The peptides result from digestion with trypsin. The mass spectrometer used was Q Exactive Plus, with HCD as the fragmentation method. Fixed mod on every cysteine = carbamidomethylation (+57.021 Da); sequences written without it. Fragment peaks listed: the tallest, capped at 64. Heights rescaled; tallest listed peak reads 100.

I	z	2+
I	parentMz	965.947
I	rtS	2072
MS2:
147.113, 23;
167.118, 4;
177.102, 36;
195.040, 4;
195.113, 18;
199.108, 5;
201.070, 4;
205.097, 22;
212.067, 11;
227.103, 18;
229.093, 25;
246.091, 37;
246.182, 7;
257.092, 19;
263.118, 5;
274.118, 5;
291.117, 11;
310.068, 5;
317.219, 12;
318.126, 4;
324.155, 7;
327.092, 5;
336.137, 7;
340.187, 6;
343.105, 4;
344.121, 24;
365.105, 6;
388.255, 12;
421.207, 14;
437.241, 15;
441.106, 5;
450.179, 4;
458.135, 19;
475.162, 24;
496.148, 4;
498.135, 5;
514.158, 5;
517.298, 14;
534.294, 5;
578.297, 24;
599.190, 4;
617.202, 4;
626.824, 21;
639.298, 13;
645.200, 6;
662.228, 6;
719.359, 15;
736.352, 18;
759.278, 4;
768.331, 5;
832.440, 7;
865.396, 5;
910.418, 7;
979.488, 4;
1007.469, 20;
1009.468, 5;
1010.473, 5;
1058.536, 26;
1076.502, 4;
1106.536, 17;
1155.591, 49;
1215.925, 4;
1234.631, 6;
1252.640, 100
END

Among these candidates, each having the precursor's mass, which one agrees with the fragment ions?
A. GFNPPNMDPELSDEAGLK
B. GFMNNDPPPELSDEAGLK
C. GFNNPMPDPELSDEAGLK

Select B (GFMNNDPPPELSDEAGLK).

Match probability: 0.99
Identified fragments: y1 147.11; PP-CO internal 167.12; a2 177.10; PP internal 195.11; PE-CO internal 199.11; b2 205.10; PE internal 227.10; NN internal 229.09; MN internal 246.09; y3 317.22; b3-H2O 318.13; PPE internal 324.16; b3 336.14; PEL internal 340.19; NND internal 344.12; y4 388.26; PPPE internal 421.21; PPEL internal 437.24; b4 450.18; MNND internal 475.16; y5 517.30; PPPEL internal 534.29; y11²⁺ 578.30; y12²⁺ 626.82; PPELSD internal 639.30; b6-NH3 662.23; y7 719.36; b7-NH3 759.28; y8 832.44; y10 1058.54; y11 1155.59; y12-H2O 1234.63; y12 1252.64